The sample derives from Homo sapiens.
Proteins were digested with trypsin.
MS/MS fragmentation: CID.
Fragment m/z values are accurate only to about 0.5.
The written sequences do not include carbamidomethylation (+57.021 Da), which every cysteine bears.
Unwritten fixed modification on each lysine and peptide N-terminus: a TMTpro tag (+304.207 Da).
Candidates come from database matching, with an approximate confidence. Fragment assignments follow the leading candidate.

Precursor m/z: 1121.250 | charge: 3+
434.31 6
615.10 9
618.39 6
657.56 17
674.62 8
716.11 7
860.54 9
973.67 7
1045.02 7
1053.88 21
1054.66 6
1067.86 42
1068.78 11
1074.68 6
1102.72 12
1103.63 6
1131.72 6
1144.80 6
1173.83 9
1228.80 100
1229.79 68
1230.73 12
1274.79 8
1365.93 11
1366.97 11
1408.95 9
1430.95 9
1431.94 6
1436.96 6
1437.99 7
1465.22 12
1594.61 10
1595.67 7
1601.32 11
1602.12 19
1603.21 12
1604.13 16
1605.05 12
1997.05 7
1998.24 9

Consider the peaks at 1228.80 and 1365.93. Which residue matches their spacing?
The match is histidine (H): gap 137.13, residue mass 137.06.

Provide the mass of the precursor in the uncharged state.
That works out to 3360.728 Da: (m/z − 1.00728) × 3.

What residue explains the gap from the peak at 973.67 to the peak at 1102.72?
That is a gap of 129.05, so it matches glutamate (E) (residue mass 129.04).

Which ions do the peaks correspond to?
434.31 → b1
615.10 → y11++
618.39 → b3
716.11 → b11++
860.54 → b5 or y7-H2O
973.67 → b6
1045.02 → y19++
1067.86 → b17++
1074.68 → y9
1102.72 → b7
1103.63 → b7 M+1
1131.72 → y10
1144.80 → b19++
1173.83 → b8
1228.80 → y11
1229.79 → y11 M+1
1274.79 → b9
1365.93 → y12
1366.97 → y12 M+1
1430.95 → b11
1431.94 → b11 M+1
1436.96 → y13
1465.22 → y27++
1594.61 → b27++
1997.05 → b16
1998.24 → b16 M+1

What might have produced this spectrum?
{"ELANQLEATGVTCYAAHPGPVNSELFLR": 0.99}

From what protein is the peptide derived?
Dehydrogenase/reductase SDR family member 13 (DHRS13, Q6UX07), residues 210 to 237.

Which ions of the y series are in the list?
y9, y10, y11, y12, y13, y19 and y27.

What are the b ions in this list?
b1, b3, b6, b7, b8, b9, b11, b16, b17, b19 and b27.

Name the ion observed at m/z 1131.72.
The peak at m/z 1131.72 is the ion y10, which here means the last 10 residues (GPVNSELFLR), charge 1+.